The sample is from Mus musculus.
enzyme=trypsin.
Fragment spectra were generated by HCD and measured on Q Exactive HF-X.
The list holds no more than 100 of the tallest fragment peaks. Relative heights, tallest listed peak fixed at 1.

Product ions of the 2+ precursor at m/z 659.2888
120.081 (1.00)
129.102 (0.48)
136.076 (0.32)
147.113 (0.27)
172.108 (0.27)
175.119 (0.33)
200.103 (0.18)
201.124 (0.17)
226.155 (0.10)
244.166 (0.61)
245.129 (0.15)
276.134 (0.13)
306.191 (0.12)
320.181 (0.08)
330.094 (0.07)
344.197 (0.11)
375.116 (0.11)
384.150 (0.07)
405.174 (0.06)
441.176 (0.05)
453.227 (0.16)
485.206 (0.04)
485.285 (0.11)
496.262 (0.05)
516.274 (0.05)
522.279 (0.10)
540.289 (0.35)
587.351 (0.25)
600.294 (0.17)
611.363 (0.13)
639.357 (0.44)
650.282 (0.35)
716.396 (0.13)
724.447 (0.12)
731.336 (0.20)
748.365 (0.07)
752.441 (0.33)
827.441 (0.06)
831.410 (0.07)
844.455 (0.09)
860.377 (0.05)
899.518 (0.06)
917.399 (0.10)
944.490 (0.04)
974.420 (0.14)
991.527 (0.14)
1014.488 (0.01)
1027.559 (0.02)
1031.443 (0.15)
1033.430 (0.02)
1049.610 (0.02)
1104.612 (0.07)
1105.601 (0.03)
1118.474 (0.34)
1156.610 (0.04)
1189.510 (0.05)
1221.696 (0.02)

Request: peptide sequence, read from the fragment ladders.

The neutral mass is 1316.563 Da for the 2+ precursor at m/z 659.2888.

Series: y; read from: C-terminus; start: water plus a proton (19.018):
y1 175.119: +156.101 = R
y3 453.227: +278.108 = a gap that fits D + Y, or F + M (order open)
y4 600.294: +147.067 = F
y5 731.336: +131.042 = M
y6 860.377: +129.041 = E
y7 917.399: +57.022 = G
y8 974.420: +57.021 = G
y9 1031.443: +57.023 = G
y10 1118.474: +87.031 = S
y11 1189.510: +71.036 = A
Whole peptide (MH+) minus the last y ion: 128.06 = Q

Reading, N- to C-terminus: QASGGGEMF<gap 278.108>R (unresolved stretches are given as masses).

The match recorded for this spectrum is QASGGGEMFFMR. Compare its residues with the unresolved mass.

FM accounts for the 278.108 gap (calc. 278.109).
Peptide mass: 1316.564 Da (calculated).

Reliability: almost certain
Peak labels:
imm F 120.081
a(2) 172.108
y(1) 175.119
b(2) 200.103
b(5)-17 384.150
b(6)-17 441.176
y(3) 453.227
y(4) 600.294
p-18^2 650.282
y(5) 731.336
y(6) 860.377
y(7) 917.399
y(8) 974.420
y(9) 1031.443
y(10) 1118.474
y(11) 1189.510